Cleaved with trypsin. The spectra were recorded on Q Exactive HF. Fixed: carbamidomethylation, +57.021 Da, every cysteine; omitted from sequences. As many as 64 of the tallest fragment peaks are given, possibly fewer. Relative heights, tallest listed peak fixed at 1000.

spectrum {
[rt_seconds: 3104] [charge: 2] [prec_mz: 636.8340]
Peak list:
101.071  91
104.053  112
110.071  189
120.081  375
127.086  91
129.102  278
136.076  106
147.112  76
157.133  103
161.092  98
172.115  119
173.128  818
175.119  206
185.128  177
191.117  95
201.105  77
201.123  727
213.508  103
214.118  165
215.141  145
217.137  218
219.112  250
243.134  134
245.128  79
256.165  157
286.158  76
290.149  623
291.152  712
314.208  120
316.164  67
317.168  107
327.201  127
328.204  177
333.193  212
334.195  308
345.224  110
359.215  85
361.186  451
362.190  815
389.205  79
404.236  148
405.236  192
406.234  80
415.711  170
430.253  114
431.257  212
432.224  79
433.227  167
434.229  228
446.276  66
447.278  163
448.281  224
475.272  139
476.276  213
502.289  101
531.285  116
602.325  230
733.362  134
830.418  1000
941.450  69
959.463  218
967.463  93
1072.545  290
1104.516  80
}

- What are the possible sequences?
  TVIEPMAGEGLR
Probability correct: 99%
Other candidates: none

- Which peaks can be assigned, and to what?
  m/z 104.053: imm. M
m/z 173.128: a2
m/z 175.119: y1
m/z 201.123: b2
m/z 314.208: b3
m/z 345.224: y3
m/z 415.711: y8 2+
m/z 531.285: y5
m/z 602.325: y6
m/z 733.362: y7
m/z 830.418: y8
m/z 941.450: y9-H2O
m/z 959.463: y9
m/z 967.463: b10-H2O
m/z 1072.545: y10

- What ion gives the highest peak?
  The ion y8 accounts for m/z 830.418: the last 8 residues (PMAGEGLR), charge 1+.